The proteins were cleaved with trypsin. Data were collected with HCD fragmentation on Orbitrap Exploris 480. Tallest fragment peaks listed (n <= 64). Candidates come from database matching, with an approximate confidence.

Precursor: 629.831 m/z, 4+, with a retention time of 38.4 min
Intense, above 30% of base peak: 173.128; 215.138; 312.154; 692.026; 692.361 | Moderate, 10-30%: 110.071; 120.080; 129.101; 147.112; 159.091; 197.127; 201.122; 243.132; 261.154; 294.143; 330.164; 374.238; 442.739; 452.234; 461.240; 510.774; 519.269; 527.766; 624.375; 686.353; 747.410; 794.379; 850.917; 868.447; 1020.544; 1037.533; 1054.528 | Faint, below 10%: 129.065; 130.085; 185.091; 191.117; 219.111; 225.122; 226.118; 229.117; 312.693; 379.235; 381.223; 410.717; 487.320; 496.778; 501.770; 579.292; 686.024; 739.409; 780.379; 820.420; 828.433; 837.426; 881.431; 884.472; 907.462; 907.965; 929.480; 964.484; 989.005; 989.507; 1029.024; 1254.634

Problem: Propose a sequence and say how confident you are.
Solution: EISIPSKEHLQTVWEDHLINK
Confidence in the match: firm, 99%

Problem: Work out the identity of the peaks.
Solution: 215.138: a(2)+; 173.128: int(IS-CO); 692.361: y(17)+++ isotope; 312.154: b(3)-H2O+; 692.026: y(17)+++; 1054.528: y(8)+; 129.101: y(1)-H2O+; 110.071: imm(H); 261.154: y(2)+; 1037.533: y(17)++; 201.122: int(IS); 243.132: b(2)+; 147.112: y(1)+; 868.447: y(7)+; 442.739: b(8)++; 624.375: y(5)+; 527.766: y(8)++; 159.091: imm(W); 374.238: y(3)+; 330.164: b(3)+; 225.122: b(2)-H2O+; 989.507: y(16)++ isotope; 130.085: y(1)-NH3+; 1254.634: y(10)+; 739.409: y(6)+; 487.320: y(4)+; 884.472: b(8)+; 989.005: y(16)++; 1029.024: y(17)-NH3++; 312.693: y(5)++; 185.091: int(PS)